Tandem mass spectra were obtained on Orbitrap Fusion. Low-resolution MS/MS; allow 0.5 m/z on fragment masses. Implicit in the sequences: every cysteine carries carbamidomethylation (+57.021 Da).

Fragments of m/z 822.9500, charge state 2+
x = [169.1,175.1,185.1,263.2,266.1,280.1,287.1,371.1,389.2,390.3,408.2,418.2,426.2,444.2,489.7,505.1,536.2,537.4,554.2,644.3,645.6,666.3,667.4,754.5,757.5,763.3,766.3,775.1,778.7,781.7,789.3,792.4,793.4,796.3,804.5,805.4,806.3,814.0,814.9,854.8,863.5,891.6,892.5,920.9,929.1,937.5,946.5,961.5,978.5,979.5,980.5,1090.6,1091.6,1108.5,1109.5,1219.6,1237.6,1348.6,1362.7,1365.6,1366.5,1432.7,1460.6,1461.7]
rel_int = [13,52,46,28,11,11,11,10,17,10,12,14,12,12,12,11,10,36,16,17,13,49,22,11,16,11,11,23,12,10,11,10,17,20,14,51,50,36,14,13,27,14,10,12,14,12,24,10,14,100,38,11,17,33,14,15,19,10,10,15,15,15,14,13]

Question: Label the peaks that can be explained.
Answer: y1 = 185.1; b2-NH3 = 263.2; y2-H2O = 266.1; b2 = 280.1; b3 = 408.2; y4 = 426.2; y5-H2O = 536.2; b4 = 537.4; y5 = 554.2; b5 = 666.3; y6 = 667.4; y7 = 754.5; b6 = 763.3; y13^2+ = 766.3; prec-H2O^2+ = 814.0; y9-H2O or b8-NH3 = 961.5; b8 = 978.5; y9 = 979.5; y9 isotope = 980.5; b9 = 1091.6; y10 = 1108.5; y10 isotope = 1109.5; b10 = 1219.6; y11 = 1237.6; y12-NH3 = 1348.6; y12 = 1365.6; y12 isotope = 1366.5; a13 = 1432.7; b13 = 1460.6; b13 isotope = 1461.7

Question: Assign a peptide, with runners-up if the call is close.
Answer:
#1 LR[Label:13C(6)15N(4)]QEEPQSLQAAVR[Label:13C(6)15N(4)]: 0.99